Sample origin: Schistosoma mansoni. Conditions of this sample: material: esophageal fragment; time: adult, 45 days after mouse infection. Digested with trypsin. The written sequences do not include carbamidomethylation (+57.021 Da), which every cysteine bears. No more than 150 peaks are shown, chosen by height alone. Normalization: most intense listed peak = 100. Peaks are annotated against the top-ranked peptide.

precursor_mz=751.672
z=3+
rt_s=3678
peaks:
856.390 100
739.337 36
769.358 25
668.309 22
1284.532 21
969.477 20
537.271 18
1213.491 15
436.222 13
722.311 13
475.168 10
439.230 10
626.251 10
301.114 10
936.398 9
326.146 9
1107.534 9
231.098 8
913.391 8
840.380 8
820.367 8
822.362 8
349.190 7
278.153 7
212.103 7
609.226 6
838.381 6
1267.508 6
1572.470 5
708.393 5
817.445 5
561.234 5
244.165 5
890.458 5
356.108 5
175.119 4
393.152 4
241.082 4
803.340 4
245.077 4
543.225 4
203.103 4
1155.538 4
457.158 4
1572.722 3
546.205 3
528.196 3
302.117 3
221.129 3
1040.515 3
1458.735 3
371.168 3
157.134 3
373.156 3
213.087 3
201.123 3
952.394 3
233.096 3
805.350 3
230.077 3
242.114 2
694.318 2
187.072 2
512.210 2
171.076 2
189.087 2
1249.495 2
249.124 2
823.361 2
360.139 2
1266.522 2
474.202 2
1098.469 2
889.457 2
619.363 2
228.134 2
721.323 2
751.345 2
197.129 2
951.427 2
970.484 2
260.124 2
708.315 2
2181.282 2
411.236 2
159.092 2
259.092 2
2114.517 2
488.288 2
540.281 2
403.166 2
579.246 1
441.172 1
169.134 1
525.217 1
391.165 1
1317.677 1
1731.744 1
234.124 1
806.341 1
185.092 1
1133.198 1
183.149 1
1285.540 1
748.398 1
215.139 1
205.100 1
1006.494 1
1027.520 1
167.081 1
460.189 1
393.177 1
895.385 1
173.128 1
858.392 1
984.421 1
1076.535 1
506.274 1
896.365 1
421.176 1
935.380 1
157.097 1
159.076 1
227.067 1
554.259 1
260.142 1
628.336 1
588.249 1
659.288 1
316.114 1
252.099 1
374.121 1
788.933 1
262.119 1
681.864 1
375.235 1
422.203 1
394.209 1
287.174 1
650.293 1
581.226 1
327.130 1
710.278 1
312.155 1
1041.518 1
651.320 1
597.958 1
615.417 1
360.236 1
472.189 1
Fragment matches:
278.15,y2
349.19,y3
436.22,y4
537.27,y5
668.31,y6
769.36,y7
856.39,y8
969.48,y9
1040.52,y10
1155.54,y11
301.11,b4
512.21,b6
626.25,b7
739.34,b8
840.38,b9
1098.47,b11
1213.49,b12
1284.53,b13
260.14,y2-H2O
650.29,y6-H2O
326.15,y6-NH3++
838.38,y8-H2O
609.23,b7-NH3
721.32,b8-H2O
722.31,b8-NH3
952.39,b10-NH3
1266.52,b13-H2O
1267.51,b13-NH3
159.08,int. SA
171.08,int. ST-H2O
173.13,int. IS-CO
185.09,int. DP-CO
187.07,int. DA
189.09,int. ST
197.13,int. IT-H2O
201.12,int. IS
203.10,int. TE-CO
205.10,int. TM-CO
212.10,int. PN
213.09,int. DP
215.14,int. IT
227.07,int. ED-H2O
228.13,int. NI
230.08,int. GGD
231.10,int. TE
233.10,int. TM
241.08,int. EE-H2O
242.11,int. TSA-H2O
245.08,int. ED
259.09,int. EE
260.12,int. TSA
316.11,int. EDA
327.13,int. DPN
356.11,int. EED-H2O
360.14,int. TEE
374.12,int. EED
391.17,int. MTSA
421.18,int. STMT
439.23,int. PNNI
441.17,int. DPNN
475.17,int. TEED
540.28,int. PNNIT
302.12,b4 isotope
970.48,y9 isotope
1041.52,y10 isotope
1285.54,b13 isotope
Best match: AGGDPNNITEEDAISTMTSAMK [99%]
Bonds covered: 15 of 21
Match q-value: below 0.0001
Residues whose order the peaks leave open: A1-D4, P5-N6, M21-K22